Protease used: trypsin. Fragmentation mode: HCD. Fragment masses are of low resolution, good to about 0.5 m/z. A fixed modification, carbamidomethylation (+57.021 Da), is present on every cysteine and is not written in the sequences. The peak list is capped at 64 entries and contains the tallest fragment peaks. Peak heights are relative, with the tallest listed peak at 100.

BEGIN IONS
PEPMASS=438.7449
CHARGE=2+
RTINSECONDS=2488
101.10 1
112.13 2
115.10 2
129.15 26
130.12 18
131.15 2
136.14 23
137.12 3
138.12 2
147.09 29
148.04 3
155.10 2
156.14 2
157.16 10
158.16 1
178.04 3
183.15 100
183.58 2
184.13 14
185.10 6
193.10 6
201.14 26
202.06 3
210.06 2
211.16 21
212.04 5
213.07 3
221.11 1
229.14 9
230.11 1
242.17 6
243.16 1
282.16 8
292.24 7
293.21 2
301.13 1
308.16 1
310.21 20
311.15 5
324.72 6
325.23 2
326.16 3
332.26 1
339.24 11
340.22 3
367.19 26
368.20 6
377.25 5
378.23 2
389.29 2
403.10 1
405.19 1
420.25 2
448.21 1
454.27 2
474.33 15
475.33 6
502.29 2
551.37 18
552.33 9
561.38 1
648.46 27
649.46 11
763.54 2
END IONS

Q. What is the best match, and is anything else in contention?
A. LDPIAGYK [secure, 99%]

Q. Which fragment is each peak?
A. 147.09 y1 | 310.21 y2 | 367.19 y3 | 551.37 y5 | 648.46 y6 | 324.72 y6++ | 763.54 y7 | 229.14 b2 | 326.16 b3 | 129.15 y1-H2O | 292.24 y2-H2O | 211.16 b2-H2O | 201.14 a2 | 136.14 Imm-Y | 368.20 y3 iso1 | 649.46 y6 iso1

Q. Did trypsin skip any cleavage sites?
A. Zero missed sites.

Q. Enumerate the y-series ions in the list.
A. y1, y2, y3, y5, y6 and y7.

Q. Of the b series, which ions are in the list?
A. b2 and b3.

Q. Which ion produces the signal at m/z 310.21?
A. The peak at m/z 310.21 is assigned to y2, which represents the last 2 residues (YK), charge 1+.